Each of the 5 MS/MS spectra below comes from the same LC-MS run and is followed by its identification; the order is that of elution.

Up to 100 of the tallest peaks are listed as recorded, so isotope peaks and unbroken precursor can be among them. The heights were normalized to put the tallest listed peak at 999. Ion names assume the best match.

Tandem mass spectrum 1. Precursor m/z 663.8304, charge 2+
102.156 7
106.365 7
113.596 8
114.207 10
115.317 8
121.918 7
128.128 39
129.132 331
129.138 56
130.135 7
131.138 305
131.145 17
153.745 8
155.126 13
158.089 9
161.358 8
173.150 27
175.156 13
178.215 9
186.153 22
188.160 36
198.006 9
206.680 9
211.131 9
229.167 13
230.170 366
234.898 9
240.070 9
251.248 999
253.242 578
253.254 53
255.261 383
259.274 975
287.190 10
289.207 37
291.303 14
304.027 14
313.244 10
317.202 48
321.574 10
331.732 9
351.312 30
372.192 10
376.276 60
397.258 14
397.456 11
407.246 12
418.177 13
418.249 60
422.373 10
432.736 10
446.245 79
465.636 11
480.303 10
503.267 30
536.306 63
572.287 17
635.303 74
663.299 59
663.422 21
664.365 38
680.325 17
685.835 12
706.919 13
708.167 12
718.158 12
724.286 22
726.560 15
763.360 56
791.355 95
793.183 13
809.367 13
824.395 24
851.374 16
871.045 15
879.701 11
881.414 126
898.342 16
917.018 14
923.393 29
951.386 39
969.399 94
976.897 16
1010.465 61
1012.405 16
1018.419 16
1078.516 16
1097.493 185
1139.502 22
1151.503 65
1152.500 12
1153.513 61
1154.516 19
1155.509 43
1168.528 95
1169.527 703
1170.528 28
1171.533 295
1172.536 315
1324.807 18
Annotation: 128.128 (tag reporter) | 129.132 (tag reporter) | 129.138 (tag reporter) | 130.135 (tag reporter) | 131.138 (tag reporter) | 131.145 (tag reporter) | 230.170 (whole tag) | 289.207 (a(1)) | 317.202 (b(1)) | 376.276 (y(1)) | 418.249 (a(2)) | 446.245 (b(2)) | 503.267 (b(3)) | 536.306 (y(2)) | 763.360 (a(5)) | 791.355 (b(5)) | 824.395 (y(4)) | 881.414 (y(5)) | 923.393 (a(6)) | 951.386 (b(6)) | 1010.465 (y(6))
Top hit: [TMT6plex]-SEGC[Carbamidomethyl]QC[Carbamidomethyl]K[TMT6plex]
Match confidence: highly likely
Precursor mass error: -0.8 ppm | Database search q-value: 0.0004

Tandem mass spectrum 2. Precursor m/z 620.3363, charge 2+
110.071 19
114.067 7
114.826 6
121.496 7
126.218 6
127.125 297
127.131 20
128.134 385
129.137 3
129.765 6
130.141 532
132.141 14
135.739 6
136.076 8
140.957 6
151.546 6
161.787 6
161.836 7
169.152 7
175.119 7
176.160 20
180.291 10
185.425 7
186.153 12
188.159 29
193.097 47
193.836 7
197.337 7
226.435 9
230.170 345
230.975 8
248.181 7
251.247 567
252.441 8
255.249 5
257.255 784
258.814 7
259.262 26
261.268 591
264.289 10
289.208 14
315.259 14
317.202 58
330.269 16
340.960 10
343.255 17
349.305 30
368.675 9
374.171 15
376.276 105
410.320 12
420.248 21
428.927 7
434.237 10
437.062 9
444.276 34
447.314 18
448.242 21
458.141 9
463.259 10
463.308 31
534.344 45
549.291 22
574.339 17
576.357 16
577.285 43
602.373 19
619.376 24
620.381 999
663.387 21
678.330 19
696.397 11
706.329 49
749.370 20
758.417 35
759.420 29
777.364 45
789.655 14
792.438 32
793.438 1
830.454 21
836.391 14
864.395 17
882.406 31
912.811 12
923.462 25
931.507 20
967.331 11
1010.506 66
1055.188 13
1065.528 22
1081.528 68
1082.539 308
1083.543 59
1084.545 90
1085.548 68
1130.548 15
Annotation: 127.125 (tag reporter) | 127.131 (tag reporter) | 128.134 (tag reporter) | 129.137 (tag reporter) | 130.141 (tag reporter) | 230.170 (whole tag) | 289.208 (a(1)) | 317.202 (b(1)) | 376.276 (y(1)) | 420.248 (a(2)) | 448.242 (b(2)) | 463.308 (y(2)) | 534.344 (y(3)) | 549.291 (a(3)) | 577.285 (b(3)) | 663.387 (y(4)) | 678.330 (a(4)) | 706.329 (b(4)) | 749.370 (a(5)) | 777.364 (b(5)) | 864.395 (b(6)) | 923.462 (y(6))
Top hit: [TMT6plex]-SMEEASK[TMT6plex]
Match confidence: highly likely
Precursor mass error: -0.2 ppm | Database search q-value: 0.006 | Source protein: glycylpeptide N-tetradecanoyltransferase (MGAL_10B023988, A0A8B6H4W7)

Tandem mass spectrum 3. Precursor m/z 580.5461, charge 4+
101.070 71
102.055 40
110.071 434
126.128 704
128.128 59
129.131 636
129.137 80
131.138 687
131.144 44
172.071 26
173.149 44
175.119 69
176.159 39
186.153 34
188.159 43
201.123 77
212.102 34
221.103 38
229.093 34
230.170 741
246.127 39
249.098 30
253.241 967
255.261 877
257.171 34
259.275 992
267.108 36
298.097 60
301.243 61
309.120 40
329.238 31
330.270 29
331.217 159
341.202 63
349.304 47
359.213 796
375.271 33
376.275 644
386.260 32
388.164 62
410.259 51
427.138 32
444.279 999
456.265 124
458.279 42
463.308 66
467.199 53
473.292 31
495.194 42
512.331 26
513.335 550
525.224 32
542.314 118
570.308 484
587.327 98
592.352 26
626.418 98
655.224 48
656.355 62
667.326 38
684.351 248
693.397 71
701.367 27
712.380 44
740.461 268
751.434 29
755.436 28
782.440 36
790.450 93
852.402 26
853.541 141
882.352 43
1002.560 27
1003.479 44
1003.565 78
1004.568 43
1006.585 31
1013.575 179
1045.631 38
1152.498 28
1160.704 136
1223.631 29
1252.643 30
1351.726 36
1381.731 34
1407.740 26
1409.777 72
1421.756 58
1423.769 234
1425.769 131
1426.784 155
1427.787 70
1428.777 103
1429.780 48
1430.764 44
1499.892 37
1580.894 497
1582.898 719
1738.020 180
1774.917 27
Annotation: 101.070 (imm Q) | 102.055 (imm E) | 110.071 (imm H) | 126.128 (tag reporter) | 128.128 (tag reporter) | 129.131 (tag reporter) | 129.137 (tag reporter) | 131.138 (tag reporter) | 131.144 (tag reporter) | 229.093 (internal-GGN) | 230.170 (whole tag) | 257.171 (y(2)++) | 331.217 (a(1)) | 359.213 (b(1)) | 376.275 (y(1)) | 388.164 (internal-C[Carbamidomethyl]IN) | 427.138 (internal-EHC[Carbamidomethyl]) | 456.265 (b(2)) | 513.335 (y(2)) | 525.224 (internal-HC[Carbamidomethyl]IN) | 542.314 (a(3)) | 570.308 (b(3)) | 626.418 (y(3)) | 656.355 (a(4)) | 667.326 (b(4)-NH3) | 684.351 (b(4)) | 740.461 (y(4)) | 852.402 (b(6)-NH3) | 853.541 (y(5)) | 1013.575 (y(6))
Top hit: [TMT6plex]-EPNNQGGNEHC[Carbamidomethyl]INIHK[TMT6plex]
Match confidence: almost certain
Precursor mass error: -1.7 ppm | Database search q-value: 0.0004 | Source protein: C-type lectin domain-containing protein (MGAL_10B027282, A0A8B6EW47)

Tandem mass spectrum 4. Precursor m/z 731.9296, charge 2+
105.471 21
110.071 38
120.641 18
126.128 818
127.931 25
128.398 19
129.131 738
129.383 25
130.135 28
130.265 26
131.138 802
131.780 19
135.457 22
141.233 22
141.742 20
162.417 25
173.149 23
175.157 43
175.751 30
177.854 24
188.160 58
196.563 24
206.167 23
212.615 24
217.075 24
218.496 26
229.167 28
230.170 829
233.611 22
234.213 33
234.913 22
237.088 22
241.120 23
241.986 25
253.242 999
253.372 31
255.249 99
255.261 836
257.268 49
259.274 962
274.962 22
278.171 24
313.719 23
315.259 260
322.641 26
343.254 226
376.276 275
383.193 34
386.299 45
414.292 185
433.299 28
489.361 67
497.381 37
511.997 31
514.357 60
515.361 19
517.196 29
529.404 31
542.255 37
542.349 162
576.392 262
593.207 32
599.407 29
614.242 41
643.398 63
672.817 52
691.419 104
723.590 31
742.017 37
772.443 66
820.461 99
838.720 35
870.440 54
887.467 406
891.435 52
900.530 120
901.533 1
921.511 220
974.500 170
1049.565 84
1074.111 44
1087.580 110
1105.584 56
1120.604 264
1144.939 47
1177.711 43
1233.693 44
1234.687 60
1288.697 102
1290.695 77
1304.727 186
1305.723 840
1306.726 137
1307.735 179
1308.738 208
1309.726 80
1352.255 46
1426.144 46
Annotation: 126.128 (tag reporter) | 129.131 (tag reporter) | 130.135 (tag reporter) | 131.138 (tag reporter) | 230.170 (whole tag) | 315.259 (a(1)) | 343.254 (b(1)) | 376.276 (y(1)) | 386.299 (a(2)) | 414.292 (b(2)) | 489.361 (y(2)) | 514.357 (a(3)) | 515.361 (a(3) isotope) | 542.349 (b(3)) | 576.392 (y(3)) | 643.398 (b(4)) | 691.419 (y(4)) | 772.443 (b(5)) | 820.461 (y(5)) | 870.440 (b(6)-NH3) | 887.467 (b(6)) | 921.511 (y(6)) | 974.500 (b(7)) | 1049.565 (y(7)) | 1087.580 (b(8)) | 1120.604 (y(8))
Top hit: [TMT6plex]-LAQTEDSLK[TMT6plex]
Match confidence: almost certain
Precursor mass error: +0.1 ppm | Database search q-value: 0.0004 | Source protein: Tektin (MGAL_10B025588, A0A8B6GPN2)

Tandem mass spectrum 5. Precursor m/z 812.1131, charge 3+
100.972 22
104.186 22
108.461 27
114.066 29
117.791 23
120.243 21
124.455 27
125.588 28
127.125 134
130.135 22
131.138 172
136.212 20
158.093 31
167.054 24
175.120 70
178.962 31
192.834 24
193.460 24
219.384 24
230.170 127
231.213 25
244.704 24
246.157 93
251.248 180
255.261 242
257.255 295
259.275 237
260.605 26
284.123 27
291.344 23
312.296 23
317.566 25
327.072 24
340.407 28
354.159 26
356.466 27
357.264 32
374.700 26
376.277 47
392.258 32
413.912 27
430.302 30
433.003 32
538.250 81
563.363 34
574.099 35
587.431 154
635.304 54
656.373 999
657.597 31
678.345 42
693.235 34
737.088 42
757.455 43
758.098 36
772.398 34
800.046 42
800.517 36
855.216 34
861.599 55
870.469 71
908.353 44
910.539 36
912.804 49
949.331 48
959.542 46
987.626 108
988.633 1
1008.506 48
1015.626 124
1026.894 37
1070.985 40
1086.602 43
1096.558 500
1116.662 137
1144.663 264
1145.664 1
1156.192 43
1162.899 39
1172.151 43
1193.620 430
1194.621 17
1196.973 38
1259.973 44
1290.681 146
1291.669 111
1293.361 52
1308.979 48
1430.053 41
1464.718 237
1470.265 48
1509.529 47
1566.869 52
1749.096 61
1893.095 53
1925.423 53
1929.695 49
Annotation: 127.125 (tag reporter) | 130.135 (tag reporter) | 131.138 (tag reporter) | 158.093 (y(1)-NH3) | 175.120 (y(1)) | 230.170 (whole tag) | 246.157 (y(2)) | 284.123 (internal-DPA) | 538.250 (internal-PPEVD) | 587.431 (b(1)) | 635.304 (internal-PPPEVD) | 656.373 (y(6)) | 870.469 (y(8)) | 987.626 (a(5)) | 988.633 (a(5) isotope) | 1015.626 (b(5)) | 1096.558 (y(10)) | 1144.663 (b(6)) | 1145.664 (b(6) isotope) | 1193.620 (y(11)) | 1194.621 (y(11) isotope) | 1290.681 (y(12))
Top hit: [TMT6plex]-K[TMT6plex]PTTEEPPPEVDPAIEAR
Match confidence: almost certain
Precursor mass error: +0.7 ppm | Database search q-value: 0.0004 | Source protein: Protein OS9-like domain-containing protein (AM593_01841, A0A3L5TTK8)

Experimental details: The analysed material came from Mytilus galloprovincialis. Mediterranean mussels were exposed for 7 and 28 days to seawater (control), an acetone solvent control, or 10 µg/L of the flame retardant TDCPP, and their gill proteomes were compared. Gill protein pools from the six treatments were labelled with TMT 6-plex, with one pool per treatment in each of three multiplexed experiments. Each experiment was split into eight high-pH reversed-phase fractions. Sample details: run type: fraction series; material: gills; mixed conditions: control, solvent control (acetone) and TDCPP 10 µg/L at 7 and 28 days; extract: high pH reversed-phase peptide fraction; fraction: fraction 3. enzyme=trypsin. MS/MS acquired on LTQ Orbitrap Elite.